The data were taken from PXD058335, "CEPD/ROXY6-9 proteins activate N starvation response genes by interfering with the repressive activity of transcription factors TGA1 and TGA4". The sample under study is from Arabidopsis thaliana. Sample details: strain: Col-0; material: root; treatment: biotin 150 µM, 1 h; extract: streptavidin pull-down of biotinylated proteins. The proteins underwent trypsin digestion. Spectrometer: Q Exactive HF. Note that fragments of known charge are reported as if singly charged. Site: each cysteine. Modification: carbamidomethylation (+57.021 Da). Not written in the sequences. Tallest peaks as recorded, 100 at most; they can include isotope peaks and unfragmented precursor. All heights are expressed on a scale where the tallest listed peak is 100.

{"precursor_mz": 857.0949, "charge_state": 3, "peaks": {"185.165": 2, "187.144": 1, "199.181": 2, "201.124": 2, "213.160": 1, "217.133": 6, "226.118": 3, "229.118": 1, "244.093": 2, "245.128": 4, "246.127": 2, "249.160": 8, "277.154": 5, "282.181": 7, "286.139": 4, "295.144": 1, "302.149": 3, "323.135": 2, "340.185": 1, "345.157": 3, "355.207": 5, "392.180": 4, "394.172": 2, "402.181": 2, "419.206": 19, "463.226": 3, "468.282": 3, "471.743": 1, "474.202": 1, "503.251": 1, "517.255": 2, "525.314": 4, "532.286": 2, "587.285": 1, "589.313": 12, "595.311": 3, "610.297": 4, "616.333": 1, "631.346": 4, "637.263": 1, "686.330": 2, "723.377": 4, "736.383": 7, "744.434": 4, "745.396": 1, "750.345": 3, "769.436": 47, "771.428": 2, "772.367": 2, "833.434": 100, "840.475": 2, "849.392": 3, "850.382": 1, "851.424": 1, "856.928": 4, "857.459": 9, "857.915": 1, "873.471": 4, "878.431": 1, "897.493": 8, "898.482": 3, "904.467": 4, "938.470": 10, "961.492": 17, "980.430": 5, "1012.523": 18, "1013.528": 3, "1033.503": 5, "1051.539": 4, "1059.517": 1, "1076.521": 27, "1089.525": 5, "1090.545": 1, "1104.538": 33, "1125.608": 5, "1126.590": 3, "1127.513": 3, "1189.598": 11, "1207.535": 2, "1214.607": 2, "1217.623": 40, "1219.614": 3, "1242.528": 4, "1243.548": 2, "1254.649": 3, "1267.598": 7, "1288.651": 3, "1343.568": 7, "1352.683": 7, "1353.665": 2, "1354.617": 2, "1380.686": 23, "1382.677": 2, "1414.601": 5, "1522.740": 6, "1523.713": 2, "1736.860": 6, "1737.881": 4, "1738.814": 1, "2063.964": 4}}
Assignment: KPELYIECALYIDGAPFGLPM(+15.99)R
Confidence in the match: highly likely
Molecular formula: C118H181N27O33S2
Calculated monoisotopic mass: 2568.2757 Da
Mass error: -5.0 ppm
Matched intensity: 74%
Observed mass: 2568.263 Da
Peak annotations: 419.206 = y3 +PM(+15.99)R, 532.286 = y4 +L, 589.313 = y5 +G, 736.383 = y6 +F, 833.434 = y7 +P, 904.467 = y8 +A, 961.492 = y9 +G, 1076.521 = y10 +D, 1189.598 = y11 +I, 595.311 = y11(2+), 468.282 = b4, 631.346 = b5 +Y, 744.434 = b6 +I, 873.471 = b7 +E, 1033.503 = b8 +C, 517.255 = b8(2+), 1104.538 = b9 +A, 1217.623 = b10 +L, 1380.686 = b11 +Y, 1736.860 = b15, 355.207 = y3-CH4SO, 402.181 = y3-NH3, 525.314 = y5-CH4SO, 769.436 = y7-CH4SO, 840.475 = y8-CH4SO, 897.493 = y9-CH4SO, 1012.523 = y10-CH4SO, 1125.608 = y11-CH4SO, 851.424 = precursor-NH3(3+), 201.124 = int(ID-CO), 217.133 = int(PF-CO), 226.118 = int(GAP), 229.118 = int(ID), 244.093 = int(DGA), 245.128 = int(PF), 249.160 = int(LY-CO), 277.154 = int(LY), 286.139 = int(IDG), 302.149 = int(PFG), 340.185 = int(PEL), 345.157 = int(CAL), 392.180 = int(YID), 474.202 = int(IECA), 503.251 = int(PELY), 616.333 = int(PELYI), 1013.528 = y10-CH4SO isotope